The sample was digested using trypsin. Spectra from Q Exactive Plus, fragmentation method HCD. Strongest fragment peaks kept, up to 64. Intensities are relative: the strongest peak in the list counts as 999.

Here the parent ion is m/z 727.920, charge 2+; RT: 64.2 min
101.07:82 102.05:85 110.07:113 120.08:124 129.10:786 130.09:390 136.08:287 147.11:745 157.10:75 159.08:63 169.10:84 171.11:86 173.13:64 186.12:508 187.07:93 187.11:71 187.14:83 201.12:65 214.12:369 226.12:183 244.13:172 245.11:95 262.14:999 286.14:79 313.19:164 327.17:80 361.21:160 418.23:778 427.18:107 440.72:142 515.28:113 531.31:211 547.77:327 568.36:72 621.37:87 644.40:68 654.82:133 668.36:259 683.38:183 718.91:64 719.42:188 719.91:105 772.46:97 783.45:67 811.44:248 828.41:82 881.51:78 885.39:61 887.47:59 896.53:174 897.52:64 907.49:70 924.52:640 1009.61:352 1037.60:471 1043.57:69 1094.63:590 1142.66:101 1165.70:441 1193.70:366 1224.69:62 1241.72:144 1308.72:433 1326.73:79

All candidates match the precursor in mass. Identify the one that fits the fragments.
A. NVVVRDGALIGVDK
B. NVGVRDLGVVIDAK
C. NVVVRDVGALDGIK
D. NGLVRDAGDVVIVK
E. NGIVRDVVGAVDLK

Which one? A, NVVVRDGALIGVDK. Matched b and y ions stand at 22 for A, 7 for B, 12 for C, 2 for D and 2 for E.

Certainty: confident
Peak annotations:
y1	147.11
y2	262.14
y3	361.21
y4	418.23
y5	531.31
y6	644.40
y8	772.46
y9	887.47
y10	1043.57
y11	1142.66
y12	1241.72
y12(2+)	621.37
b2	214.12
b3	313.19
b5	568.36
b6	683.38
b8	811.44
b9	924.52
b10	1037.60
b11	1094.63
b12	1193.70
b13	1308.72
y1-18	129.10
y1-17	130.09
y2-18	244.13
y2-17	245.11
y12-17	1224.69
b9-17	907.49
a2	186.12
a8	783.45
a9	896.53
a10	1009.61
a12	1165.70
precursor-18(2+)	718.91
int GV	157.10
int IG	171.11